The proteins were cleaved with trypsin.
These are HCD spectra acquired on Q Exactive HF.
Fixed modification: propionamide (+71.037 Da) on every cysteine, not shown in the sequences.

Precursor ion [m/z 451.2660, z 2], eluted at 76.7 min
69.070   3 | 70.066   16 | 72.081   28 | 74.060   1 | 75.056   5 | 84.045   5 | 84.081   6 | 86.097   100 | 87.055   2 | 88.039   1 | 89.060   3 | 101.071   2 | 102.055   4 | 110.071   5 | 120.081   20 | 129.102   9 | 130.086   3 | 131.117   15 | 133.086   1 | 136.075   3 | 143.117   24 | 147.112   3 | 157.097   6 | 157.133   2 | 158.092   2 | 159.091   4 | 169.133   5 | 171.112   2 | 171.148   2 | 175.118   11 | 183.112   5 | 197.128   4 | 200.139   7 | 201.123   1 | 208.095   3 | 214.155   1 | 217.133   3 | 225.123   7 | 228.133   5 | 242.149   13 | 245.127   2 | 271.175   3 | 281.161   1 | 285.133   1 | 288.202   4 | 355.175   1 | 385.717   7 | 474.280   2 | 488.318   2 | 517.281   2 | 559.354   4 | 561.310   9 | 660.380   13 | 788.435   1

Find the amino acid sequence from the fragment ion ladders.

The precursor's neutral mass is 900.517 Da, given m/z 451.2660 and charge 2+.

With water plus a proton (19.018) as the starting point, the y ladder from the C-terminus reads:
y1 175.118: +156.100 = R
y2 288.202: +113.084 = L/I
y3 474.280: +186.078 = W
y4 561.310: +87.030 = S
y5 660.380: +99.070 = V
y6 788.435: +128.055 = Q
Whole peptide (MH+) minus the last y ion: 113.09 = L/I

The matched peptide reads IQVSWLR and has a calculated mass of 900.518 Da. Telling L from I takes more than these masses.

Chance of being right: 99%
Assigned peaks: Imm-L/I = 86.097 | Imm-V = 72.081 | b2 = 242.149 | y5 = 660.380 | y1 = 175.118 | y4 = 561.310 | internal QV-CO = 200.139 | y6-H2O^2+ = 385.717 | b2-NH3 = 225.123 | Imm-Q-NH3 = 84.045 | internal QV = 228.133 | Imm-W = 159.091 | y2 = 288.202 | y2-NH3 = 271.175 | y3 = 474.280 | Imm-Q = 101.071 | y1-NH3 = 158.092 | a2 = 214.155 | y4^2+ = 281.161 | y6 = 788.435